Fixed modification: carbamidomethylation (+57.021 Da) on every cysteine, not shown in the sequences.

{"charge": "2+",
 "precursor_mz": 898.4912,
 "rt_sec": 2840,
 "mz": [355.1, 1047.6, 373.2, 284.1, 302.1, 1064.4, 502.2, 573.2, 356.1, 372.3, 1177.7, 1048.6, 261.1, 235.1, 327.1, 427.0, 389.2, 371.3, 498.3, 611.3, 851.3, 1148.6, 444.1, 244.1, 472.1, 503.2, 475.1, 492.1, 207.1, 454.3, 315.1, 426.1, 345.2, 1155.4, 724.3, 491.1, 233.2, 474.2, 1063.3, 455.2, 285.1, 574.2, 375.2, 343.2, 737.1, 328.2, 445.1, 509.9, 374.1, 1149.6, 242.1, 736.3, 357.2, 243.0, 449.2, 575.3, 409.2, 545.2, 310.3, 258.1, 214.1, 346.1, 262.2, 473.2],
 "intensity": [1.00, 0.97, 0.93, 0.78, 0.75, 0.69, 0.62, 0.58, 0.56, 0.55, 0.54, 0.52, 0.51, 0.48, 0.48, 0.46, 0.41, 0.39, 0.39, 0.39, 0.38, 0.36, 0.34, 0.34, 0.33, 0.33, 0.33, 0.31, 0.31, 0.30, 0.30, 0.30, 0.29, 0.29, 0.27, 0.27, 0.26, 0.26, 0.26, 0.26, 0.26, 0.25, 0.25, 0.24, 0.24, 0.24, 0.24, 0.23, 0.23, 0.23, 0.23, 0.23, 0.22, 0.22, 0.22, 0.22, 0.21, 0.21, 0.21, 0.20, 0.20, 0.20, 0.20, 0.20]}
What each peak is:
- y4+, 498.3
- y5+ +L, 611.3
- y6+ +I, 724.3
- y9+ +PLL, 1047.6
- y10+ +T, 1148.6
- b2+ +YA, 235.1
- y3-H2O+, 343.2
- b5-NH3+, 502.2
- a2+, 207.1
- y9+ M+1, 1048.6
- y10+ M+1, 1149.6
Proposed peptides:
1) YAANVETPLLILHGER, probability 90%
Elemental formula: C81H130N22O24 | Monoisotopic mass: 1794.9628 Da | Explained intensity: 20% | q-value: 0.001 | Taxon: Bacillus subtilis | Observed mass: 1794.968 Da

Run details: The material is from Bacillus subtilis subsp. subtilis NCIB 3610 = ATCC 6051 = DSM 10. Peptides were generated by digestion with trypsin. Fragmentation technique: HCD. Expect fragment mass errors of up to 0.5 m/z.